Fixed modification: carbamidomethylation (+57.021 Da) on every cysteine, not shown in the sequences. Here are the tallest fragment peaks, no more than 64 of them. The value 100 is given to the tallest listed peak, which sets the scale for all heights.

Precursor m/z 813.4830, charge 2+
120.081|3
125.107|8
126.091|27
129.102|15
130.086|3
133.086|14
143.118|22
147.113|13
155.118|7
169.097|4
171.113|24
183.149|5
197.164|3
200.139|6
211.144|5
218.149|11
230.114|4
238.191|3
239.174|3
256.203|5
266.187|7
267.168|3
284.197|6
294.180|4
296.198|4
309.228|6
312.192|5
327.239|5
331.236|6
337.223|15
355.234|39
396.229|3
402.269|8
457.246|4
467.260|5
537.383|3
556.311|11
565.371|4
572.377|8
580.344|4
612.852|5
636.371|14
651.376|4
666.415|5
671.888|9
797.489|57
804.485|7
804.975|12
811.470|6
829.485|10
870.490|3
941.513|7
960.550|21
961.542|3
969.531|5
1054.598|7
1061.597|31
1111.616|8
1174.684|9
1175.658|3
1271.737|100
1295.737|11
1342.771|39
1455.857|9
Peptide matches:
- [+42.0106]-KLAPITYPQGLALAK (secure, 99%)
PTMs: acetylation on the N-terminus; Chemical formula: C77H128N18O20; Intensity explained: 84%; Species: Homo sapiens; Precursor neutral mass: 1624.951 Da
Fragment assignments:
m/z 129.10: y1-H2O
m/z 130.09: y1-NH3
m/z 143.12: a1
m/z 147.11: y1
m/z 169.10: int(AP)
m/z 171.11: b1
m/z 183.15: int(PI-CO)
m/z 200.14: y2-H2O
m/z 211.14: int(PI)
m/z 218.15: y2
m/z 256.20: a2
m/z 266.19: b2-H2O
m/z 267.17: b2-NH3
m/z 284.20: b2
m/z 294.18: int(PIT-H2O)
m/z 312.19: int(PIT)
m/z 327.24: a3
m/z 331.24: y3
m/z 337.22: b3-H2O
m/z 355.23: b3
m/z 402.27: y4
m/z 467.26: int(PQGLA)
m/z 556.31: b10++
m/z 565.37: b5
m/z 572.38: y6
m/z 580.34: int(PQGLAL)
m/z 612.85: b11++
m/z 636.37: y12++
m/z 666.42: b6
m/z 671.89: y13++
m/z 797.49: y8
m/z 804.49: precursor-H2O++
m/z 804.98: precursor-NH3++
m/z 811.47: b7-H2O
m/z 829.49: b7
m/z 960.55: y9
m/z 1054.60: b9
m/z 1061.60: y10
m/z 1111.62: b10
m/z 1174.68: y11
m/z 1271.74: y12
m/z 1295.74: b12
m/z 1342.77: y13
m/z 1455.86: y14

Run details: Biological source: Homo sapiens. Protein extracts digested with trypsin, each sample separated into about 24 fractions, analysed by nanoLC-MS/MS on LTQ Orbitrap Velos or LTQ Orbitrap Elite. The protease used was trypsin. Precursors were fragmented using HCD.